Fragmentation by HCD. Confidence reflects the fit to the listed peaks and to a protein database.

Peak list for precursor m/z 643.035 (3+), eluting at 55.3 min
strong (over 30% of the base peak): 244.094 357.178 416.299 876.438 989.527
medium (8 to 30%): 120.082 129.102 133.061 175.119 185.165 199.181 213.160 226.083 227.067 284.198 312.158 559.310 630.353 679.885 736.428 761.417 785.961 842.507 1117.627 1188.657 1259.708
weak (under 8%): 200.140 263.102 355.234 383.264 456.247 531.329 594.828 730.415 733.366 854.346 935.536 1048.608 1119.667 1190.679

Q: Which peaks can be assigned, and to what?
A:
b(2) 244.094
b(3) 357.178
y(7) 876.438
y(8) 989.527
y(3) 416.299
y(13)(2+) 736.428
y(14)(2+) 785.961
int(LV) 213.160
y(12)(2+) 679.885
y(6) 761.417
y(9) 1117.627
b(2)-18 226.083
b(2)-17 227.067
int(LV-28) 185.165
y(11)(2+) 630.353
y(1) 175.119
y(15)(2+) 842.507
y(10) 1188.657
y(11) 1259.708
int(LVA) 284.198
y(9)(2+) 559.310
int(LVAA) 355.234
y(4) 531.329
y(10)(2+) 594.828
y(3)-17(2+) 200.140
int(VLVA) 383.264
b(4) 456.247

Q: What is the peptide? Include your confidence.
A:
1. DQLVLVAAKLDTEDKLR (near certain)

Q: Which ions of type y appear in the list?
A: y1, y3, y4, y6, y7, y8, y9, y10, y11, y12, y13, y14 and y15.